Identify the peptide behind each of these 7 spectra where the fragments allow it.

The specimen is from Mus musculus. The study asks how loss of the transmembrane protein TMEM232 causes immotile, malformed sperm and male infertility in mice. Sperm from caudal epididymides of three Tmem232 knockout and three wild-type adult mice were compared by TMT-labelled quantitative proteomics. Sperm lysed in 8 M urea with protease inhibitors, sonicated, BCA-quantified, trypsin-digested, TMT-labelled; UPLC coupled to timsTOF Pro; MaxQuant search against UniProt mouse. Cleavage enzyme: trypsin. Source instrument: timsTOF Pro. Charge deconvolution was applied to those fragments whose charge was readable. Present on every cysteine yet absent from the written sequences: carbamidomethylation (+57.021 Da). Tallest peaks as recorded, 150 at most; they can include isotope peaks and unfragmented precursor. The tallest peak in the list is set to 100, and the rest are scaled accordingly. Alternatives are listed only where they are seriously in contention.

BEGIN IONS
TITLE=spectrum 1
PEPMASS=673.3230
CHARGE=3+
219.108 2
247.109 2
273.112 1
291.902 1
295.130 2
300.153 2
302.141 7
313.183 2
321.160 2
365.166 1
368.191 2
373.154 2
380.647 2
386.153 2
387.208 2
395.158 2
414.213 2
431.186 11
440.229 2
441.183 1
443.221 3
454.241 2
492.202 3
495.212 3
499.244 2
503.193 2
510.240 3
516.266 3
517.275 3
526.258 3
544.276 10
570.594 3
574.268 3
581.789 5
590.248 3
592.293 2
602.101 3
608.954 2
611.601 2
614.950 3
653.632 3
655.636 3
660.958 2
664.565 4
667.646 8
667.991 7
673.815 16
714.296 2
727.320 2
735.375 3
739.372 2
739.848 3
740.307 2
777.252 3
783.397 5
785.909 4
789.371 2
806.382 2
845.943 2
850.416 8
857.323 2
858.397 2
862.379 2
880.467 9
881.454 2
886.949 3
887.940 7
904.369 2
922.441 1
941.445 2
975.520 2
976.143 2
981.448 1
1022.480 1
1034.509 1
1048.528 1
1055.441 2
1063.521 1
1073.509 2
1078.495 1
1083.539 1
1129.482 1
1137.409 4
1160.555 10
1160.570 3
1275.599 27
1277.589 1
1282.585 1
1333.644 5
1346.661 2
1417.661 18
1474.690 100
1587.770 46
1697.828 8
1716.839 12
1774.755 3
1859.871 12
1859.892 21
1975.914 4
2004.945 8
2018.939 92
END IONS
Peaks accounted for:
- y8(2+), 440.229
- y11, 1160.570
- y12, 1275.599
- y13, 1346.661
- y14, 1417.661
- y15, 1474.690
- y16, 1587.770
- y18(2+), 886.949
- y19, 1859.892
- b5, 431.186
- b6, 544.276
- b10, 858.397
- y4-17(2+), 219.108
- y17-18, 1697.828
- b6-18, 526.258
- precursor-17(3+), 667.646
- int. SSGY, 395.158
Rank 1: SASGQLGAAN[Deamidated]SGHPLQSSGYK
Confidence: 50%
Neutral mass: 2016.947 Da

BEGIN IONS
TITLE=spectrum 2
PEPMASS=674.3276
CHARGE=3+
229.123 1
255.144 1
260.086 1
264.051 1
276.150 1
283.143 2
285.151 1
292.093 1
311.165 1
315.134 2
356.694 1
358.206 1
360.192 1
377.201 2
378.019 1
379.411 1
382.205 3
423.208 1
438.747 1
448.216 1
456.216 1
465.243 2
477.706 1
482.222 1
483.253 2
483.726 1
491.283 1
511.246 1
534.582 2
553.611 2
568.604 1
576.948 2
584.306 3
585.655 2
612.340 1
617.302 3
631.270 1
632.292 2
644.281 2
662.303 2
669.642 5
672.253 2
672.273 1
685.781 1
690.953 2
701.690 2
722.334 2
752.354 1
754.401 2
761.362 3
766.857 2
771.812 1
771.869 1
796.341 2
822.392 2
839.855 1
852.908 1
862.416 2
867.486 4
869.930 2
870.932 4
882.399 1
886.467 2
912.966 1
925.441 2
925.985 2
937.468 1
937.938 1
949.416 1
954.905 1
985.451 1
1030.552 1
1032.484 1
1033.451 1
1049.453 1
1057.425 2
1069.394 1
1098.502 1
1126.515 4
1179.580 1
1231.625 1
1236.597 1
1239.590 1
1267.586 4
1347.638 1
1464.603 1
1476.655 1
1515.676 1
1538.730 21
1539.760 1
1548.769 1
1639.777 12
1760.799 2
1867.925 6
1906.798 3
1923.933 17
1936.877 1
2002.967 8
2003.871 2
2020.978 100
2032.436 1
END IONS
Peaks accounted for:
- y3, 377.201
- y6, 754.401
- y7, 867.486
- y8, 1030.552
- y9(2+), 584.306
- y12, 1538.730
- y13, 1639.777
- y14(2+), 869.930
- y16, 1923.933
- b3, 283.143
- b4, 382.205
- b5, 483.253
- b11, 1267.586
- b16(2+), 937.938
- y12-17(2+), 761.362
- y15-17(2+), 925.441
- b5-18, 465.243
- a3, 255.144
- a11, 1239.590
- precursor, 2020.978
- int. LTYI, 491.283
- int. PNCHY, 672.253
Rank 1: PGQVTPNCHYLTYITEK
Confidence: 99%
Molecular formula: C90H137N23O28S
Bonds covered: 10 of 16
From protein: Inactive ribonuclease-like protein 10 (Rnase10, Q9D5A9)
Protein's organism: Mus musculus
Neutral mass: 2019.961 Da
Order not fixed by the main ion series: G2-Q3, P6-C8, T12-I14, T15-E16

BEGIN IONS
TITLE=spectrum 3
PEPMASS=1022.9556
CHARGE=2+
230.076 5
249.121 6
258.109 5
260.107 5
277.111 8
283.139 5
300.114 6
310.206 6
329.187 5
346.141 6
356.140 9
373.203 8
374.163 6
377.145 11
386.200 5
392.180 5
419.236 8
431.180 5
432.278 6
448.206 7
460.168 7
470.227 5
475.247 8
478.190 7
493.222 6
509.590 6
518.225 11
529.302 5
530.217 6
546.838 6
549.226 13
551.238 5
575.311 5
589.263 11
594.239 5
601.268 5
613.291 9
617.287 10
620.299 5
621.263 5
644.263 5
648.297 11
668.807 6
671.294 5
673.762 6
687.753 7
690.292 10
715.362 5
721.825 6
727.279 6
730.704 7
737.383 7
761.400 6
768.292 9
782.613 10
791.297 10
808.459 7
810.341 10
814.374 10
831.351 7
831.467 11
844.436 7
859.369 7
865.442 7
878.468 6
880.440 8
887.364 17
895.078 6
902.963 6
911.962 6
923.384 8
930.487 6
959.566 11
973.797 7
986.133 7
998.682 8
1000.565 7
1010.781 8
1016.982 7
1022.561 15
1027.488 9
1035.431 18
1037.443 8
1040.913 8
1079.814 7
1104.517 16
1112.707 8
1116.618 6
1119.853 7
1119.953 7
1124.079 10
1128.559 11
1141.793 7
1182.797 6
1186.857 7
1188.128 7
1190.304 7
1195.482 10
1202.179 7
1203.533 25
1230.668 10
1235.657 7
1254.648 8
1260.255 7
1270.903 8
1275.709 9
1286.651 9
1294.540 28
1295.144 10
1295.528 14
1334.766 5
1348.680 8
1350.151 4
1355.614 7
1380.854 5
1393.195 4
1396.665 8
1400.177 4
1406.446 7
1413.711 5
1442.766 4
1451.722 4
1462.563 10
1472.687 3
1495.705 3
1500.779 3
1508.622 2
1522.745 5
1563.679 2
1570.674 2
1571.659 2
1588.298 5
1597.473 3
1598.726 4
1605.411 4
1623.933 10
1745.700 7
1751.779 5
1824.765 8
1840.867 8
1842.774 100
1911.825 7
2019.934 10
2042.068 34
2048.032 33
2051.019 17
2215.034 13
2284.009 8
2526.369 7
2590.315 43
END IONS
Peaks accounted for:
- y5, 475.247
- b8, 831.351
- b10, 1035.431
- b11, 1195.482
- b12, 1294.540
- b14, 1570.674
- b17, 1842.774
- b17-18, 1824.765
Rank 1: VPAFEGDDGFCVFESNAIA
Confidence: 85%
Molecular formula: C91H129N21O31S
Bonds covered: 6 of 18
From protein: Elongation factor 1-gamma (Eef1g, Q9D8N0)
Protein's organism: Mus musculus
Neutral mass: 2043.897 Da
Peptide ends: one end was not made by the enzyme
Order not fixed by the main ion series: V1-D8, G9-F10, F13-E14, S15-A17, I18-A19

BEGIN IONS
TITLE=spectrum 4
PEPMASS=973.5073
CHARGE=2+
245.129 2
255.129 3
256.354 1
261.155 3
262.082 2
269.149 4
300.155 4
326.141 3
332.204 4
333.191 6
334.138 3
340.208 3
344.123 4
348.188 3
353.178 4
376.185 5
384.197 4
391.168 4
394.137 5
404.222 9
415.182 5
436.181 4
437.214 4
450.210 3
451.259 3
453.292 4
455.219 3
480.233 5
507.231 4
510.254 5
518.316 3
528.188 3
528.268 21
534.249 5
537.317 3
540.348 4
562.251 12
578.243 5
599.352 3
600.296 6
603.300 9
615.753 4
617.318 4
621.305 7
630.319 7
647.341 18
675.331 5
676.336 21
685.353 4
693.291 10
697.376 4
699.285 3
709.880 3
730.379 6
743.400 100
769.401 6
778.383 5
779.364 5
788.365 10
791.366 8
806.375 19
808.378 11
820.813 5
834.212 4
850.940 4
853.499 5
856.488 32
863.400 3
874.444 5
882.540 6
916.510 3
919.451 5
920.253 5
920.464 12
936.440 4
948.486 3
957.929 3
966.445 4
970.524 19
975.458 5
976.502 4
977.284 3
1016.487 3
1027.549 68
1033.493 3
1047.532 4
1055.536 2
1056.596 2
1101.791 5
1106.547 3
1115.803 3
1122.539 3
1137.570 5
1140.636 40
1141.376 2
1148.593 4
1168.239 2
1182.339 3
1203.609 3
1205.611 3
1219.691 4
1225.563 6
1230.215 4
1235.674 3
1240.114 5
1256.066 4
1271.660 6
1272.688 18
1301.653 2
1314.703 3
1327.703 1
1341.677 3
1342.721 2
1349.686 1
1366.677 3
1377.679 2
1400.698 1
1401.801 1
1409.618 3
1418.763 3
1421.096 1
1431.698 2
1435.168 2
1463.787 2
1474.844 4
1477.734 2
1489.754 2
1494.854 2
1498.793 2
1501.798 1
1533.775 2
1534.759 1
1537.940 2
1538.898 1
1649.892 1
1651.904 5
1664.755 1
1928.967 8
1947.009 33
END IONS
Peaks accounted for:
- y6, 693.291
- y7, 806.375
- y11, 1203.609
- y7-18, 788.365
Rank 1: LMTALVNVALNLSINMDN
Confidence: 35%
Neutral mass: 1945.000 Da

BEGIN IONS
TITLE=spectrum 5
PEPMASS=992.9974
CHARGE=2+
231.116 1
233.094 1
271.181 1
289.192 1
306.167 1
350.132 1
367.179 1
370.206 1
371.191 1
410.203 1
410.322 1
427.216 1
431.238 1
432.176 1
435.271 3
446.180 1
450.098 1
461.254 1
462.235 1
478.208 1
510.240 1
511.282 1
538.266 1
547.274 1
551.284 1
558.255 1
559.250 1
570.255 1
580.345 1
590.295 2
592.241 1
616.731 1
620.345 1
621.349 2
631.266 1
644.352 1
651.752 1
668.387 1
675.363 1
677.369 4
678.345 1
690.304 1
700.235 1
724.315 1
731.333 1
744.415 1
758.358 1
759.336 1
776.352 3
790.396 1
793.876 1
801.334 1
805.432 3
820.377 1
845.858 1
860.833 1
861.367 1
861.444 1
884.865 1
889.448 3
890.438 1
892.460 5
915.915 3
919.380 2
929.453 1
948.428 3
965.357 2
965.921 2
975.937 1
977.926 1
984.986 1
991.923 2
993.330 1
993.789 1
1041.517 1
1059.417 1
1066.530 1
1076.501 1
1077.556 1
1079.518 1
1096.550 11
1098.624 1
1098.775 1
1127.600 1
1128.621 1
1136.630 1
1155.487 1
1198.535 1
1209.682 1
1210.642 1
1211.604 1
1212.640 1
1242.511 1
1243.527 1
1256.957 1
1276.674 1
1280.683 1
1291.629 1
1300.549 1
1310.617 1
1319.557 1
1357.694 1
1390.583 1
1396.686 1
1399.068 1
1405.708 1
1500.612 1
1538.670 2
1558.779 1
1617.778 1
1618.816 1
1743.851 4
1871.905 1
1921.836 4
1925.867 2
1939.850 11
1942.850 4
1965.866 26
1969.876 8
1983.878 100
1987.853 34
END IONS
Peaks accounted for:
- y3, 435.271
- y5, 620.345
- y6, 677.369
- y7, 805.432
- y8, 892.460
- y10, 1096.550
- y12, 1280.683
- y14, 1558.779
- y16, 1743.851
- y17, 1871.905
- b3, 370.206
- b5, 590.295
- b7, 776.352
- b8, 889.448
- y2-17, 271.181
- y10-17, 1079.518
- b4-17, 410.203
- b7-18, 758.358
- b7-17, 759.336
- b9-17, 929.453
- b10-17, 1076.501
- a8, 861.444
Rank 1: LQQGYN[Deamidated]AIGFSQGGQFLR
Confidence: 95%
Molecular formula: C89H133N25O27
Bonds covered: 13 of 17
From protein: Palmitoyl-protein thioesterase 1 (Ppt1, O88531)
Protein's organism: Mus musculus
Neutral mass: 1983.980 Da
Order not fixed by the main ion series: G9-F10, G14-Q15, F16-R18

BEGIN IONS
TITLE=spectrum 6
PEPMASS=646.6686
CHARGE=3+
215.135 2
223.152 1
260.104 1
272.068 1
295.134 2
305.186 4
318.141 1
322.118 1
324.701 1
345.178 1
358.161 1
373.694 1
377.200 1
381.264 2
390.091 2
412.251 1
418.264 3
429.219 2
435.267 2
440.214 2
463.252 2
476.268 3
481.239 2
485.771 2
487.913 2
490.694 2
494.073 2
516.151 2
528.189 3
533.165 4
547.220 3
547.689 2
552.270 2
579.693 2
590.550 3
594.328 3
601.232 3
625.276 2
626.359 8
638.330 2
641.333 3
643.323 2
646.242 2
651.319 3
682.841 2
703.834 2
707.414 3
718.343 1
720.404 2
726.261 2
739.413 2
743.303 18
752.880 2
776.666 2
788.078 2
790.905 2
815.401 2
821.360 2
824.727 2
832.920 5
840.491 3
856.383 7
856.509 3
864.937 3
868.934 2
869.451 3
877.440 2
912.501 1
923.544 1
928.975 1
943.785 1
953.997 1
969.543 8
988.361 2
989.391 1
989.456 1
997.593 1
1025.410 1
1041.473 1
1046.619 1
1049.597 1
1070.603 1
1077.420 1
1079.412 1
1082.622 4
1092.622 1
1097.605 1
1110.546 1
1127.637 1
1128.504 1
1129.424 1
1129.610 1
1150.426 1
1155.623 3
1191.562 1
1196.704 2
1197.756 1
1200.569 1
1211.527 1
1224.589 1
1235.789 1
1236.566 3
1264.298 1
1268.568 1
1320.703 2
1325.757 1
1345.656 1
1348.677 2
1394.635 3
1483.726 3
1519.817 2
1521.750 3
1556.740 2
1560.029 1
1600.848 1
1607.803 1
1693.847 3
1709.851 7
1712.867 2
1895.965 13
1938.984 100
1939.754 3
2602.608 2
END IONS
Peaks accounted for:
- y3, 305.186
- y4, 418.264
- y6, 626.359
- y8, 840.491
- y9, 969.543
- y10, 1082.622
- b6, 743.303
- b7, 856.383
- y9-18(2+), 476.268
- y15-18, 1709.851
- b6-17, 726.261
Rank 1: PICENEILETLHAIASK
Confidence: 90%
Molecular formula: C84H140N22O28S
Bonds covered: 7 of 16
From protein: Glycine dehydrogenase (decarboxylating), mitochondrial (Gldc, Q91W43)
Protein's organism: Mus musculus
Neutral mass: 1936.984 Da
Peptide ends: one end was not made by the enzyme
Order not fixed by the main ion series: P1-E6, T10-L11, H12-A13, A15-K17

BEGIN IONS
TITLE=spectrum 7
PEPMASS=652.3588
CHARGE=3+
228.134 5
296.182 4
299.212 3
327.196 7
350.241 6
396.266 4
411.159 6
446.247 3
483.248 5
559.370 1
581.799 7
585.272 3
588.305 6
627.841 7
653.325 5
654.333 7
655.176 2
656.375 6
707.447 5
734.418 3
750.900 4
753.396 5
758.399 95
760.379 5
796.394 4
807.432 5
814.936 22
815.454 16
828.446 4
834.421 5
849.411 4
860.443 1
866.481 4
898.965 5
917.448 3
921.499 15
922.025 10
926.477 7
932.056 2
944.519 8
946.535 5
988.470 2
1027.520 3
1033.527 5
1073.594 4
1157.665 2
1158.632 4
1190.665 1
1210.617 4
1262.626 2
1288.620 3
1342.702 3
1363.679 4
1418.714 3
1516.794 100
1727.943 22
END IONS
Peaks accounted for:
- y8, 849.411
- y10, 1033.527
- y15, 1418.714
- y16(2+), 758.399
- y17(2+), 814.936
- y18, 1727.943
- y19(2+), 921.499
- b2, 228.134
- b3, 327.196
- b7, 707.447
- y14-17, 1288.620
- a3, 299.212
Rank 1: INVLPLGSGAIAGNPLGVDR plus a sodium ion in place of a proton (+21.982 Da), site not determined
Confidence: 40%
Neutral mass: 1954.055 Da